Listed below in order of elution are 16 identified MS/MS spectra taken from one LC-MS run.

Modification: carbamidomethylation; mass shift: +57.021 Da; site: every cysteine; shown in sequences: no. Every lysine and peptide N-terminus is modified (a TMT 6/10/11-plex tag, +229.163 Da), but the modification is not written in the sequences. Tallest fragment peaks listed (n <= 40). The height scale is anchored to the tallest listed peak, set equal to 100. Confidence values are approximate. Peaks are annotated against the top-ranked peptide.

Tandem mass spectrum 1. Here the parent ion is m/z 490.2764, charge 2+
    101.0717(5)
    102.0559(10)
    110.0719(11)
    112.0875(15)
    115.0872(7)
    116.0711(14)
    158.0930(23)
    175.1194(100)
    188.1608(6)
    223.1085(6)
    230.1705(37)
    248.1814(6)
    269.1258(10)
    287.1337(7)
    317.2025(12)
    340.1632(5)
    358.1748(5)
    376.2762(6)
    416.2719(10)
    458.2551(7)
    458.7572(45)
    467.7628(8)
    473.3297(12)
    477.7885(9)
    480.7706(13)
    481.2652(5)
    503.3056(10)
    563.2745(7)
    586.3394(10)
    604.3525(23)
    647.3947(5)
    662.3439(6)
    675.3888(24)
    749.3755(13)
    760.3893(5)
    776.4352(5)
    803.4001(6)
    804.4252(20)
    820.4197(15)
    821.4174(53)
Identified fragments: 175.12 y1, 563.27 y5, 662.34 y6, 317.20 b1, 416.27 b2, 503.31 b3, 604.35 b4, 675.39 b5, 804.43 b6, 158.09 y1-NH3, 287.13 y2-NH3, 358.17 y3-NH3, 586.34 b4-H2O, 647.39 a5, 776.44 a6, 480.77 precursor-H2O++, 481.27 precursor-NH3++, 102.06 Imm-E, 112.09 Imm-R-NH3, 230.17 intact tag
Sequence: SVSTAER selected as M+1
Probability correct: 99%
PTMs: only the fixed ones | Theoretical neutral mass: 977.5345 Da | Observed mass: 978.538 Da (M+1 peak) | Order not fixed by the main ion series: none

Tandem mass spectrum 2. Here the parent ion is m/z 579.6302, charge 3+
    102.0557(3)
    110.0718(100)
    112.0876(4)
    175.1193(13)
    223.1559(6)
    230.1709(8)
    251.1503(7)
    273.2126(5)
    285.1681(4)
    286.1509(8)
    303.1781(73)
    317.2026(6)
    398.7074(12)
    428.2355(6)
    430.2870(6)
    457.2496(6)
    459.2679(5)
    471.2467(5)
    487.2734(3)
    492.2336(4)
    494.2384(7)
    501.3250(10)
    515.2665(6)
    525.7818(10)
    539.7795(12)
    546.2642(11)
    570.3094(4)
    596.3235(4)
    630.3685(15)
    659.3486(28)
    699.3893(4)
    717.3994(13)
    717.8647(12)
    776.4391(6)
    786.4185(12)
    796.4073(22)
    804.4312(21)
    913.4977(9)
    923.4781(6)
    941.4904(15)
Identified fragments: 175.12 y1, 303.18 y2, 546.26 y4, 659.35 y5, 796.41 y6, 398.71 y6++, 317.20 b1, 430.29 b2, 501.33 b3, 630.37 b4, 717.40 b5, 804.43 b6, 941.49 b7, 471.25 b7++, 539.78 b8++, 596.32 b9++, 717.86 b11++, 285.17 y2-H2O, 286.15 y2-NH3, 699.39 b5-H2O, 786.42 b6-H2O, 923.48 b7-H2O, 776.44 a6, 913.50 a7, 223.16 int(HL-CO), 251.15 int(HL), 494.24 int(HLQD), 102.06 Imm-E, 110.07 Imm-H, 112.09 Imm-R-NH3, 230.17 intact tag
Sequence: SLAESSHHLQDQR
Probability correct: 90%
PTMs: only the fixed ones | Theoretical neutral mass: 1735.8804 Da | Organism: Gallus gallus | Observed mass: 1735.869 Da | Order not fixed by the main ion series: Q10-D11

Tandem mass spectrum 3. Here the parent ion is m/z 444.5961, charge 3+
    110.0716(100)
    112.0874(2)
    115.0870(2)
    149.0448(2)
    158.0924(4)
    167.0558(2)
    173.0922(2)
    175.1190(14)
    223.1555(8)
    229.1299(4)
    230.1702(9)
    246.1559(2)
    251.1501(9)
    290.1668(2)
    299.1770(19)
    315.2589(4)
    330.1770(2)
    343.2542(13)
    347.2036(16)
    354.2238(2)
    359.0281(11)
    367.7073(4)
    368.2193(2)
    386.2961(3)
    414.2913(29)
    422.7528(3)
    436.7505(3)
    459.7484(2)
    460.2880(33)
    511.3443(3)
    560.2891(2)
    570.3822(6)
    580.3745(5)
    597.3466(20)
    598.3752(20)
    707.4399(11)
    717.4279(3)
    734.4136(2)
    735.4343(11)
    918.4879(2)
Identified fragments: 175.12 y1, 246.16 y2, 347.20 y3, 460.29 y4, 597.35 y5, 299.18 y5++, 367.71 y6++, 918.49 y8, 459.75 y8++, 343.25 b1, 414.29 b2, 511.34 b3, 598.38 b4, 735.43 b5, 368.22 b5++, 436.75 b6++, 158.09 y1-NH3, 229.13 y2-NH3, 330.18 y3-NH3, 717.43 b5-H2O, 315.26 a1, 386.30 a2, 570.38 a4, 707.44 a5, 173.09 int(TA), 223.16 int(HL-CO), 251.15 int(HL), 110.07 Imm-H, 112.09 Imm-R-NH3, 230.17 intact tag
Sequence: LAPSHHLTAR
Probability correct: 99%
PTMs: only the fixed ones | Theoretical neutral mass: 1330.7673 Da | Observed mass: 1330.766 Da | Order not fixed by the main ion series: none

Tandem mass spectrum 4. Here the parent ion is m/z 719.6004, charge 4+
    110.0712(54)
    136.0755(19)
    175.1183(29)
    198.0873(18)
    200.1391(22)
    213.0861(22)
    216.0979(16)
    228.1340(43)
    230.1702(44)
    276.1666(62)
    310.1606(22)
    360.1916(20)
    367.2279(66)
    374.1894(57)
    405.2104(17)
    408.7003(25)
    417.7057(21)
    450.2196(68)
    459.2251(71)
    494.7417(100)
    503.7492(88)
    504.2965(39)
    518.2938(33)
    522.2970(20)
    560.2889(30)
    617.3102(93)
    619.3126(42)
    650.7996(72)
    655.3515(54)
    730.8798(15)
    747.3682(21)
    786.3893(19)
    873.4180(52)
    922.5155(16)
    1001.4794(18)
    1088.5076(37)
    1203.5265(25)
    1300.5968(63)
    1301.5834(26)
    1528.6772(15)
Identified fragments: 175.12 y1, 276.17 y2, 405.21 y3, 518.29 y4, 655.35 y5, 786.39 y6, 873.42 y7, 1001.48 y8, 1088.51 y9, 1203.53 y10, 1300.60 y11, 650.80 y11++, 1528.68 y13, 367.23 b1, 619.31 b3, 310.16 b3++, 747.37 b4, 374.19 b4++, 417.71 b5++, 503.75 b7++, 560.29 b8++, 617.31 b9++, 730.88 b11++, 408.70 b5-H2O++, 459.23 b6-H2O++, 494.74 b7-H2O++, 198.09 int(QS-H2O), 200.14 int(IN-CO), 213.09 int(PD), 216.10 int(QS), 228.13 int(IN), 110.07 Imm-H, 230.17 intact tag
Sequence: HHN(deam)QSTAINLNNPDSQSMHLETR selected as M+1
Probability correct: 90%
PTMs: deamidation on N3 | Theoretical neutral mass: 2873.3678 Da | Organism: Gallus gallus | Observed mass: 2874.372 Da (M+1 peak) | Order not fixed by the main ion series: H2-N3, T6-A7

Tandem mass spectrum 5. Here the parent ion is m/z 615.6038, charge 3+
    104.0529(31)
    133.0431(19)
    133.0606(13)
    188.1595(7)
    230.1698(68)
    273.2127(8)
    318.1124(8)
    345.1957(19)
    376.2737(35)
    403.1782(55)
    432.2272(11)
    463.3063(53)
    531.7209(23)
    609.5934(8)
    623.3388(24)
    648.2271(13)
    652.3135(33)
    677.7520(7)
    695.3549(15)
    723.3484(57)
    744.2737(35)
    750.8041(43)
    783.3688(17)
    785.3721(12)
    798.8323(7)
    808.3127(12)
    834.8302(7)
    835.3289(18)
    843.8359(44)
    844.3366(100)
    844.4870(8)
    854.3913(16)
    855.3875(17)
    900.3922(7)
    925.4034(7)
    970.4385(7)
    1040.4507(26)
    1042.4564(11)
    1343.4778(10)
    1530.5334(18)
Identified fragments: 376.27 y1, 463.31 y2, 623.34 y3, 783.37 y4, 750.80 y11++, 345.20 b1, 432.23 b2, 652.31 b4, 723.35 b5, 854.39 b6, 695.35 a5, 609.59 precursor-H2O+++, 104.05 Imm-M, 133.04 Imm-C(cam), 230.17 intact tag, 855.39 b6 iso1
Sequence: DSYGAMADCCSK with a sodium ion in place of a proton (+21.982 Da) (unlocalised)
Probability correct: 90%
Organism: Gallus gallus | Observed mass: 1843.790 Da

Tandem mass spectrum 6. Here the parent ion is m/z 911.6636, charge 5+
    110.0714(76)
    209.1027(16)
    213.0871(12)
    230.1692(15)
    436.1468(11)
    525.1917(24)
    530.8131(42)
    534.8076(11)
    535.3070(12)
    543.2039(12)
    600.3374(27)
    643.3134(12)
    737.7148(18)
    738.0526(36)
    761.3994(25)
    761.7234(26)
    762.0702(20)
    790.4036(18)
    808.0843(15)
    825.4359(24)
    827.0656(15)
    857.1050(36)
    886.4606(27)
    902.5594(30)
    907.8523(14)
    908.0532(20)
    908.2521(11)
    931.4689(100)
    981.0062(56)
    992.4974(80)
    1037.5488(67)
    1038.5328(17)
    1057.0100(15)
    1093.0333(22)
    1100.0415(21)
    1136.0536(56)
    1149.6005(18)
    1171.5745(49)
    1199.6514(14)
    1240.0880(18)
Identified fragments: 643.31 y6, 1199.65 y9, 600.34 y9++, 886.46 y14++, 992.50 y16++, 1057.01 y17++, 1136.05 y19++, 1171.57 y20++, 1240.09 y21++, 827.07 y21+++, 530.81 b5++, 825.44 b12++, 931.47 b14++, 981.01 b15++, 1037.55 b16++, 737.71 b17+++, 761.40 b18+++, 790.40 b19+++, 857.11 b21+++, 907.85 precursor-NH3^5, 209.10 int(HA), 213.09 int(PD), 110.07 Imm-H, 230.17 intact tag, 738.05 b17+++ iso1, 908.05 precursor-NH3^5 iso1, 908.25 precursor-NH3^5 iso2
Sequence: DVQMKPGSSSSSPDVLHASAEPDTQVEDAQKPEAGNR selected as M+2
Probability correct: 90%
PTMs: only the fixed ones | Theoretical neutral mass: 4551.2756 Da | Organism: Gallus gallus | Observed mass: 4553.282 Da (M+2 peak) | Order not fixed by the main ion series: D1-K5, P6-S12, P13-D14, P22-D23, T24-D28, A29-K31, P32-R37

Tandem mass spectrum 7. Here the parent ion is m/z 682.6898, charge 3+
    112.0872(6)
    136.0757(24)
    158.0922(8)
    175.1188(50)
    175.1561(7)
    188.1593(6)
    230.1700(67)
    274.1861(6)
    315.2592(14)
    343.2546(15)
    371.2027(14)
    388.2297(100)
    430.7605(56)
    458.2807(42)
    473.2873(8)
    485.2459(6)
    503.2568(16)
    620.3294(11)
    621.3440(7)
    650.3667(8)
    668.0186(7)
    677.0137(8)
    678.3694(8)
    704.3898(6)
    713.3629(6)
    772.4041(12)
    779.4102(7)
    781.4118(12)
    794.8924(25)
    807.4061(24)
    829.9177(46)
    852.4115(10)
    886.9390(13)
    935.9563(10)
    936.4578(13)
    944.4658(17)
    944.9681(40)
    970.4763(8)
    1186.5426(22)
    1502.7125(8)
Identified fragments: 175.12 y1, 274.19 y2, 388.23 y3, 503.26 y4, 430.76 y5++, 620.33 y8++, 713.36 y10++, 794.89 y11++, 852.41 y12++, 343.25 b1, 458.28 b2, 621.34 b3, 678.37 b4, 807.41 b5, 970.48 b6, 1186.54 b8, 772.40 b9++, 829.92 b10++, 886.94 b11++, 158.09 y1-NH3, 371.20 y3-NH3, 485.25 y4-H2O, 315.26 a1, 650.37 a4, 779.41 a5, 677.01 precursor-NH3+++, 112.09 Imm-R-NH3, 136.08 Imm-Y, 230.17 intact tag
Sequence: LDYGEYTDKN(deam)NVR
Probability correct: 99%
PTMs: deamidation on N10 | Theoretical neutral mass: 2045.0471 Da | Organism: Gallus gallus | Observed mass: 2045.048 Da | Order not fixed by the main ion series: T7-D8

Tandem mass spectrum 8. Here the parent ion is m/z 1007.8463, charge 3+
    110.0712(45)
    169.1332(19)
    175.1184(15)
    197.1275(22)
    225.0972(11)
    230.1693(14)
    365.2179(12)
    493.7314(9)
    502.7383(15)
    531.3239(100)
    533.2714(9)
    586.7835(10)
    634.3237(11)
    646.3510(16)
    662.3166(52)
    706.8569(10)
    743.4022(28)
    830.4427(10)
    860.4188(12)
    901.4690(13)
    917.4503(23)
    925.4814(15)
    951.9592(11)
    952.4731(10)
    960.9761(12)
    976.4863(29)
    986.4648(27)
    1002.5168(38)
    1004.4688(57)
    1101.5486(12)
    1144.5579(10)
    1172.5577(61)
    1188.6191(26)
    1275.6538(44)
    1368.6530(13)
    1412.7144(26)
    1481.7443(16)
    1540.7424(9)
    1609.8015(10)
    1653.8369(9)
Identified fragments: 175.12 y1, 531.32 y5, 646.35 y6, 743.40 y7, 830.44 y8, 901.47 y9, 1002.52 y10, 1188.62 y12, 1275.65 y13, 1412.71 y14, 706.86 y14++, 1540.74 y15, 1653.84 y16, 925.48 y18++, 533.27 b3, 662.32 b4, 860.42 b6, 917.45 b7, 1004.47 b8, 1172.56 b10, 1481.74 b13, 1609.80 b14, 960.98 b17++, 986.46 b8-H2O, 951.96 b17-H2O++, 952.47 b17-NH3++, 634.32 a4, 1144.56 a10, 169.13 int(PV-CO), 197.13 int(PV), 225.10 int(HS), 365.22 int(PAPV), 110.07 Imm-H, 230.17 intact tag
Sequence: ESSEPTGSPAPVIQHSSVTASPN(deam)GLSVR
Probability correct: 98%
PTMs: deamidation on N23 | Theoretical neutral mass: 3020.5254 Da | Organism: Gallus gallus | Observed mass: 3020.517 Da | Order not fixed by the main ion series: E1-S3, P5-T6, P9-A10, P11-V12, G24-V27

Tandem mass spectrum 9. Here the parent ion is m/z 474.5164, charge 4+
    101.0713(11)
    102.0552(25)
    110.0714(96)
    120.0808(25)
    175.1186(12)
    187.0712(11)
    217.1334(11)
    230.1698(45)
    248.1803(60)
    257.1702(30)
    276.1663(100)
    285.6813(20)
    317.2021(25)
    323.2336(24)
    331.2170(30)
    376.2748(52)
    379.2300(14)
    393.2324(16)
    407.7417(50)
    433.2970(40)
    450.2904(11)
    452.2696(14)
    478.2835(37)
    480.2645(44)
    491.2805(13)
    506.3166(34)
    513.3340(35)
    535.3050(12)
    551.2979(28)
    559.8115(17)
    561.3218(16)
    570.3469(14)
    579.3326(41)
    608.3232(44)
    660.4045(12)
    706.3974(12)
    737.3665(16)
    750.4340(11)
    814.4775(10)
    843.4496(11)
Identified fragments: 376.27 y1, 513.33 y2, 257.17 y2++, 660.40 y3, 379.23 y4++, 814.48 y5, 407.74 y5++, 317.20 b1, 480.26 b2, 551.30 b3, 608.32 b4, 737.37 b5, 452.27 a2, 187.07 int(GE), 101.07 Imm-Q, 102.06 Imm-E, 110.07 Imm-H, 120.08 Imm-F, 230.17 intact tag
Sequence: SYAGEQTLGPFHK selected as M+2
Probability correct: 90%
PTMs: only the fixed ones | Theoretical neutral mass: 1892.0198 Da | Organism: Gallus gallus | Observed mass: 1894.036 Da (M+2 peak) | Order not fixed by the main ion series: Q6-L8

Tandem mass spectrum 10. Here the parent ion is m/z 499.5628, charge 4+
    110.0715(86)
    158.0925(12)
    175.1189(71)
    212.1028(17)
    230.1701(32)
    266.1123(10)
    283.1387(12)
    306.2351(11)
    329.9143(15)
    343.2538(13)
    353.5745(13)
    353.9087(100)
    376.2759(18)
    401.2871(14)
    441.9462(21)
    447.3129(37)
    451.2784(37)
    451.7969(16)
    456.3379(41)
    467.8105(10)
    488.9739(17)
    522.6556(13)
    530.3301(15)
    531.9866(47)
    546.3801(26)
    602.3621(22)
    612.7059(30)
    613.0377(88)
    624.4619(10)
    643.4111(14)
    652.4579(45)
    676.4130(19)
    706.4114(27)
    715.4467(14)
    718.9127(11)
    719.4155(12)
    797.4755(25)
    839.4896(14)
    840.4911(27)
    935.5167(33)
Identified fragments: 175.12 y1, 401.29 y3, 530.33 y4, 643.41 y5, 935.52 y7, 353.91 b3+++, 676.41 b5++, 451.28 b5+++, 488.97 b6+++, 797.48 b7++, 531.99 b7+++, 158.09 y1-NH3, 230.17 intact tag
Sequence: KKDYEIELLR selected as M+1
Probability correct: 98%
PTMs: only the fixed ones | Theoretical neutral mass: 1993.2180 Da | Organism: Gallus gallus | Observed mass: 1994.222 Da (M+1 peak) | Order not fixed by the main ion series: K1-D3, Y4-E5

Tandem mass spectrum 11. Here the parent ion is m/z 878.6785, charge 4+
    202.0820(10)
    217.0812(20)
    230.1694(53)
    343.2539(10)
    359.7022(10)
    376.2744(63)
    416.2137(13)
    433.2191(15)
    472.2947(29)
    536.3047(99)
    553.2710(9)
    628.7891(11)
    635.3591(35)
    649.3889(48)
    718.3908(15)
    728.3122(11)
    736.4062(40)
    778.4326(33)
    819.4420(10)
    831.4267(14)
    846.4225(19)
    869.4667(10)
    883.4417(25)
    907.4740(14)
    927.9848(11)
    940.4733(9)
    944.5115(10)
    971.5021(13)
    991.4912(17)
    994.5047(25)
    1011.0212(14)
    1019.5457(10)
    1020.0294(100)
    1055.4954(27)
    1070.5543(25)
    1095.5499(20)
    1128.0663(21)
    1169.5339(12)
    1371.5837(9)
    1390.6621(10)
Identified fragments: 376.27 y1, 536.30 y2, 649.39 y3, 778.43 y4, 907.47 y5, 994.50 y6, 1095.55 y7, 927.98 y11++, 971.50 y12++, 1020.03 y13++, 1070.55 y14++, 1128.07 y15++, 343.25 b1, 472.29 b2, 635.36 b3, 736.41 b4, 883.44 b5, 1055.50 b7, 1169.53 b8, 1371.58 b10, 1011.02 y13-H2O++, 718.39 b4-H2O, 819.44 b5-CH4SO, 991.49 b7-CH4SO, 202.08 int(NS), 217.08 int(DT), 831.43 int(PSCKE), 944.51 int(PSCKEL), 230.17 intact tag
Sequence: LEYTM(ox)GDNSDTPSCKELTSEELCK selected as M+1
Probability correct: 99%
PTMs: oxidation on M5 | Theoretical neutral mass: 3509.6820 Da | Organism: Gallus gallus | Observed mass: 3510.685 Da (M+1 peak) | Order not fixed by the main ion series: G6-D7, C14-L17

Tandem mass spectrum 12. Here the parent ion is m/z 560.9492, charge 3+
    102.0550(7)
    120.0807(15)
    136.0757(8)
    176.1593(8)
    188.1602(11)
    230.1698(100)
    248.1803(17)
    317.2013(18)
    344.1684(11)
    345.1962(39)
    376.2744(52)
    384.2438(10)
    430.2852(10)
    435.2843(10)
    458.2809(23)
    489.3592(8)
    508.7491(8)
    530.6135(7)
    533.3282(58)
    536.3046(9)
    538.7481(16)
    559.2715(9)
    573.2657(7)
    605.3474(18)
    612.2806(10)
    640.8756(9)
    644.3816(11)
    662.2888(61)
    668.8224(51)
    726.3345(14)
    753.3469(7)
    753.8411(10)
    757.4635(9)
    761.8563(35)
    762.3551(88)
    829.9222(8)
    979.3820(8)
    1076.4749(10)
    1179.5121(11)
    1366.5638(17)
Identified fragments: 376.27 y1, 536.30 y2, 538.75 y6++, 612.28 y7++, 668.82 y8++, 345.20 b1, 458.28 b2, 605.35 b3, 317.20 a1, 430.29 a2, 102.06 Imm-E, 120.08 Imm-F, 136.08 Imm-Y, 230.17 intact tag
Sequence: DLFPYEECK plus a sodium ion in place of a proton (+21.982 Da), site not determined
Probability correct: 90%
Organism: Gallus gallus | Observed mass: 1679.826 Da

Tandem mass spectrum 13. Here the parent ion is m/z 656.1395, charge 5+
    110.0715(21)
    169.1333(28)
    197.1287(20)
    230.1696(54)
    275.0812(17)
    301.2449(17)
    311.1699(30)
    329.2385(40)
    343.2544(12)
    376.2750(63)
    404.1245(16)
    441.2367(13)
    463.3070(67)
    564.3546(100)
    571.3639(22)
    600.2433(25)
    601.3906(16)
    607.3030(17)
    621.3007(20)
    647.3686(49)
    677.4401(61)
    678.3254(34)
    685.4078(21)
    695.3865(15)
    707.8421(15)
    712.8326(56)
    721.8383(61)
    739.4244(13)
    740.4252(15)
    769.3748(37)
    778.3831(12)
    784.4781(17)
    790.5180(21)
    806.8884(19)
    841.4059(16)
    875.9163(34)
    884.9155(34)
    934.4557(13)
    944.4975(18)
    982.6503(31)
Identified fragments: 376.28 y1, 463.31 y2, 564.35 y3, 677.44 y4, 790.52 y5, 695.39 y10++, 343.25 b1, 571.36 b3, 685.41 b4, 784.48 b5, 944.50 b6, 621.30 b8++, 678.33 b9++, 721.84 b10++, 778.38 b11++, 806.89 b12++, 712.83 b10-H2O++, 769.37 b11-H2O++, 841.41 b13-H2O++, 884.92 b14-H2O++, 934.46 b15-H2O++, 169.13 int(VP-CO), 197.13 int(VP), 275.08 int(CN), 311.17 int(PVN), 404.12 int(NCE), 600.24 int(PVNCE), 110.07 Imm-H, 230.17 intact tag
Sequence: LIDNVCHCNSIGSSVPVNCEILTSK selected as M+2
Probability correct: 99%
PTMs: only the fixed ones | Theoretical neutral mass: 3273.6561 Da | Organism: Gallus gallus | Observed mass: 3275.661 Da (M+2 peak) | Order not fixed by the main ion series: I2-D3, H7-C8, S13-V15, P16-E20

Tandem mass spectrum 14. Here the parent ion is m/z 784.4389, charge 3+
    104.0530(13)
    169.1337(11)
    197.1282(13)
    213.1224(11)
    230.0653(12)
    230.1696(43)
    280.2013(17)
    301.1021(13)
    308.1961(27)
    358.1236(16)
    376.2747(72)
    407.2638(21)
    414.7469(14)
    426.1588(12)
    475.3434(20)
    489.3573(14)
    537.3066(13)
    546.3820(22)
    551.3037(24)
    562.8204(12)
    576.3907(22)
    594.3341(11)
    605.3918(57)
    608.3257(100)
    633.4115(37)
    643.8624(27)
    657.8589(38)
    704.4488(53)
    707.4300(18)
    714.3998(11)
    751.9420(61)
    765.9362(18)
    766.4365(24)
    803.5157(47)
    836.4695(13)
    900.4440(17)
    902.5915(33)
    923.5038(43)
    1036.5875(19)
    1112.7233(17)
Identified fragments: 376.27 y1, 475.34 y2, 576.39 y3, 707.43 y4, 836.47 y5, 923.50 y6, 1036.59 y7, 414.75 b6++, 551.30 b8++, 608.33 b9++, 657.86 b10++, 714.40 b11++, 104.05 Imm-M, 230.17 intact tag
Sequence: RGGTINICNVISEMTVK selected as M+1
Probability correct: 99%
PTMs: only the fixed ones | Theoretical neutral mass: 2349.2914 Da | Organism: Gallus gallus | Observed mass: 2350.295 Da (M+1 peak) | Order not fixed by the main ion series: R1-N6, I7-C8

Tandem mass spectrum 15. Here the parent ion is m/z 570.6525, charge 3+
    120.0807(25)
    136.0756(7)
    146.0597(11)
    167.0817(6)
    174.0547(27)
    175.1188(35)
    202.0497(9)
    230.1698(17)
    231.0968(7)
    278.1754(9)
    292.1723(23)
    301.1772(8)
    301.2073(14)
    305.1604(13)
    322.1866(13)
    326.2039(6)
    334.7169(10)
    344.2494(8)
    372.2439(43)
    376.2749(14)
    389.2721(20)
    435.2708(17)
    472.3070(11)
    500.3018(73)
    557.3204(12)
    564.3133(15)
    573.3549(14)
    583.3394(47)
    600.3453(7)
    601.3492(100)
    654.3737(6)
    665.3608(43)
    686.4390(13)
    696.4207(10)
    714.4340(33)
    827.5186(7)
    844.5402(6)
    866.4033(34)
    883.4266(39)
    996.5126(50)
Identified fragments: 175.12 y1, 322.19 y2, 435.27 y3, 564.31 y4, 665.36 y5, 883.43 y6, 996.51 y7, 301.21 b1, 372.24 b2, 500.30 b3, 601.35 b4, 714.43 b5, 827.52 b6, 305.16 y2-NH3, 866.40 y6-NH3, 583.34 b4-H2O, 696.42 b5-H2O, 344.25 a2, 472.31 a3, 573.35 a4, 686.44 a5, 231.10 int(TE), 120.08 Imm-F, 230.17 intact tag
Sequence: AAQTLLW(diox)TELFR
Probability correct: 90%
PTMs: dioxidation on W7 | Theoretical neutral mass: 1708.9351 Da | Organism: Gallus gallus | Observed mass: 1708.936 Da | Order not fixed by the main ion series: none

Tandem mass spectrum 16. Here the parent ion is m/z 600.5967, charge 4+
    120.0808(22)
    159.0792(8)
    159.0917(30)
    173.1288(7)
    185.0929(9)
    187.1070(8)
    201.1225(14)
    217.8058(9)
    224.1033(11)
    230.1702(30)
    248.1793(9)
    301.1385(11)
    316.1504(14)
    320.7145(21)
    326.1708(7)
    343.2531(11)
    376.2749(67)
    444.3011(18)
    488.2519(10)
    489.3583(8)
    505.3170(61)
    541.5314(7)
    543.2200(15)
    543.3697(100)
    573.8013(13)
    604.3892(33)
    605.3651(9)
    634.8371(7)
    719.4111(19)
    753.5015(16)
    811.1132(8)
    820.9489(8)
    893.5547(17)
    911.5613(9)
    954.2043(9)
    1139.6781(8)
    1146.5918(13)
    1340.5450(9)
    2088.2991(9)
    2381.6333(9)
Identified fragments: 376.27 y1, 505.32 y2, 604.39 y3, 719.41 y4, 1146.59 y8, 573.80 y8++, 343.25 b1, 444.30 b2, 543.37 b3, 753.50 b5, 911.56 b7, 1139.68 b9, 893.55 b7-H2O, 173.13 int(TV-CO), 185.09 int(PS), 201.12 int(TV), 316.15 int(SID), 326.17 int(DIP), 543.22 int(PSGWD), 159.09 Imm-W, 230.17 intact tag
Sequence: ITVPIASIDIPSGWDVEK selected as M+1
Probability correct: 99%
PTMs: only the fixed ones | Theoretical neutral mass: 2397.3561 Da | Organism: Gallus gallus | Observed mass: 2398.358 Da (M+1 peak) | Order not fixed by the main ion series: P4-I5, A6-S7, I8-D9, P11-W14

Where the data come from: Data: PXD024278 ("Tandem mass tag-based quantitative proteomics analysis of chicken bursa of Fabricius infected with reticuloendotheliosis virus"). Sample from Gallus gallus. Recorded for this sample: strain: specific-pathogen-free chicken; material: bursa of Fabricius; fraction: 5. The digesting enzyme was trypsin. Mass spectrometer Q Exactive Plus, fragmentation HCD.